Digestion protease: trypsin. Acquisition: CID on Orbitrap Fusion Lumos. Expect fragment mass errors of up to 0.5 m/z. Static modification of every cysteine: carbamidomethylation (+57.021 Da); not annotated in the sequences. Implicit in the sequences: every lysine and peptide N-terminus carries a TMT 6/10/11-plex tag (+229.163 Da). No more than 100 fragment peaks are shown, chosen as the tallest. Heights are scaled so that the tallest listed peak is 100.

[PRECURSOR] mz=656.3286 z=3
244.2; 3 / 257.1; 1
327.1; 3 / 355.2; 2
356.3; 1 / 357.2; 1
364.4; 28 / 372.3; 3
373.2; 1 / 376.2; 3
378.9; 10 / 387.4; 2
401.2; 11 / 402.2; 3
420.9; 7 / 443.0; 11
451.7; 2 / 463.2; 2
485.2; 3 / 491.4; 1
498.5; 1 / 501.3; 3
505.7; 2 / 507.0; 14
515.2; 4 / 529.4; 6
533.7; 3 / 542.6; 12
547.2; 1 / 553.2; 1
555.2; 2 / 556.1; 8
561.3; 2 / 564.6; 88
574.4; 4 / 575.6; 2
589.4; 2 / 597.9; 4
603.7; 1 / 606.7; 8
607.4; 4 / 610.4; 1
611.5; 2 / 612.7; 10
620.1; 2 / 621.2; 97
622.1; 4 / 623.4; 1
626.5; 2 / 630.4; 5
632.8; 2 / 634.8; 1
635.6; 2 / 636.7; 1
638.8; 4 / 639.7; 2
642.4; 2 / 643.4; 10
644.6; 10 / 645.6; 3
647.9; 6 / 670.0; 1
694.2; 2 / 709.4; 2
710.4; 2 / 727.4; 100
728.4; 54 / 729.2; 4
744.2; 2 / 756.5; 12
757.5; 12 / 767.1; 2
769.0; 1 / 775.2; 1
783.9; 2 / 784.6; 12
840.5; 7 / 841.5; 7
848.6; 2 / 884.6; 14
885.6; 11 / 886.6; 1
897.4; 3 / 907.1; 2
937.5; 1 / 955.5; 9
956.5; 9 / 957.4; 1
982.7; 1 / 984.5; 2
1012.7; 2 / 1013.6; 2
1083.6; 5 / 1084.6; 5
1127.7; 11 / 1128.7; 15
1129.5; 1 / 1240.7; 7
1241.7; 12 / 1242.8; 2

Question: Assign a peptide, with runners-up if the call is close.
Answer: YSYLQQDLPDNPER
Est. probability: 99%

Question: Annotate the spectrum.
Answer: 401.2 y3 | 515.2 y4 | 630.4 y5 | 727.4 y6 | 364.4 y6^2 | 840.5 y7 | 420.9 y7^2 | 955.5 y8 | 1083.6 y9 | 542.6 y9^2 | 606.7 y10^2 | 643.4 b3 | 756.5 b4 | 378.9 b4^2 | 884.6 b5 | 443.0 b5^2 | 507.0 b6^2 | 1127.7 b7 | 564.6 b7^2 | 1240.7 b8 | 621.2 b8^2 | 710.4 y6-NH3 | 402.2 y3 M+1 | 728.4 y6 M+1

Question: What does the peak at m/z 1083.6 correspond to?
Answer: m/z 1083.6 is identified as y9, representing the last 9 residues (QDLPDNPER), charge 1+.

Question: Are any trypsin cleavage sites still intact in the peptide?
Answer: Zero missed sites.